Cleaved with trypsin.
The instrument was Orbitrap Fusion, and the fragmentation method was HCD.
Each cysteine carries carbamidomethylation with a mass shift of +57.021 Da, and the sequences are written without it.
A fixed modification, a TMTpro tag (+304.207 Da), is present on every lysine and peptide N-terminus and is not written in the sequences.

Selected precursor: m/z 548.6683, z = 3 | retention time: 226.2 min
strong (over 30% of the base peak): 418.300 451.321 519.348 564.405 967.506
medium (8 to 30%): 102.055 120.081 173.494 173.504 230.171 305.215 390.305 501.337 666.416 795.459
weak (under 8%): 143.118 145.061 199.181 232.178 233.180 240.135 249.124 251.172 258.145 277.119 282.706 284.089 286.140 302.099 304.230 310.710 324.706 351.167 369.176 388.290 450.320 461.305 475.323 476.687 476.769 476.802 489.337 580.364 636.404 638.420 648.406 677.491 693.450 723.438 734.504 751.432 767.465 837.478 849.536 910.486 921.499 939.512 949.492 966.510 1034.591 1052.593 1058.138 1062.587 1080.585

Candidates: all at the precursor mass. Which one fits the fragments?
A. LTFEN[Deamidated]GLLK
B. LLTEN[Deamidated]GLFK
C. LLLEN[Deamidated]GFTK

Candidate A. Matched b and y ions by option: 12 for A, 2 for B and 2 for C.

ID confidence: 99%
Annotated peaks: 102.055: imm(E) | 120.081: imm(F) | 249.124: internal TF | 277.119: internal FE | 282.706: y2²⁺ | 284.089: internal EN[Deamidated]G-H2O | 286.140: internal N[Deamidated]GL | 302.099: internal EN[Deamidated]G | 305.215: whole tag | 390.305: a1 | 418.300: b1 | 451.321: y1 | 501.337: b2-H2O | 519.348: b2 | 564.405: y2 | 638.420: a3 | 648.406: b3-H2O | 666.416: b3 | 677.491: y3 | 767.465: a4 | 795.459: b4 | 849.536: y5 | 910.486: b5 | 939.512: a6 | 949.492: b6-H2O | 967.506: b6 | 1052.593: a7 | 1062.587: b7-H2O | 1080.585: b7